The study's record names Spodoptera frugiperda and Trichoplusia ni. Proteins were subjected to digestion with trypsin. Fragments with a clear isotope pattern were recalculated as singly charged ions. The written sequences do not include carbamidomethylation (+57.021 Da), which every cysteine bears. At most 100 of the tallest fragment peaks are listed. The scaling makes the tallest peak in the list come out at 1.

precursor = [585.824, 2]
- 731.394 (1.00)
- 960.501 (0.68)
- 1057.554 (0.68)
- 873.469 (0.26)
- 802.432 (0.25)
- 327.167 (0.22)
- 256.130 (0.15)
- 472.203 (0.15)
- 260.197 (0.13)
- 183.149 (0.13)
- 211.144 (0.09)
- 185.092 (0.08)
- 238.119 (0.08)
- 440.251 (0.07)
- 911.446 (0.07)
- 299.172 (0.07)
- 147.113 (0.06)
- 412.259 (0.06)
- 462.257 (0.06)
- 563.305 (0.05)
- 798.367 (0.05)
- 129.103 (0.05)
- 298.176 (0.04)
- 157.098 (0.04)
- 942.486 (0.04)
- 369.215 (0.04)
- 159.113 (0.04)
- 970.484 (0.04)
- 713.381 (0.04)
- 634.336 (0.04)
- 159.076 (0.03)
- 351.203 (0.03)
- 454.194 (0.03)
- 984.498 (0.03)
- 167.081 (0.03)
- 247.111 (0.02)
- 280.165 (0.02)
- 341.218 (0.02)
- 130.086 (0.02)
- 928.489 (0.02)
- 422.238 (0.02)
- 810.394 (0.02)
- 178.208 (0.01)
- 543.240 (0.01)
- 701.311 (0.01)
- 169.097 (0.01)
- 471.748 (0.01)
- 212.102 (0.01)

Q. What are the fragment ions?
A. y1-H2O+ 129.103; y1-NH3+ 130.086; y1+ 147.113; int(PS-CO) 157.098; int(SA) 159.076; int(PS-H2O) 167.081; int(AP) 169.097; a2+ 183.149; int(PS) 185.092; b2+ 211.144; int(PSA-H2O) 238.119; int(PSA) 256.130; y2+ 260.197; b3-H2O+ 280.165; b3+ 298.176; int(PSAA) 327.167; a4+ 341.218; b4-H2O+ 351.203; b4+ 369.215; a5+ 412.259; b5-H2O+ 422.238; b5+ 440.251; y4+ 462.257; y10-H2O++ 471.748; int(PATSD) 472.203; y5+ 563.305; y6+ 634.336; y7-H2O+ 713.381; y7+ 731.394; y8+ 802.432; y9+ 873.469; b10+ 911.446; y10-H2O+ 942.486; y10+ 960.501; y11+ 1057.554

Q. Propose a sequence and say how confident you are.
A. LPSAAPATSDLK
Match probability: 99%

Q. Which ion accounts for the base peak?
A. The ion observed at m/z 731.394 is y7+. It represents the last 7 residues (PATSDLK), charge 1+.

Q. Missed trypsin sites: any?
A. There are none.

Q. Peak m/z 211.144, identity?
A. The signal at m/z 211.144 corresponds to b2+, namely the first 2 residues (LP), charge 1+.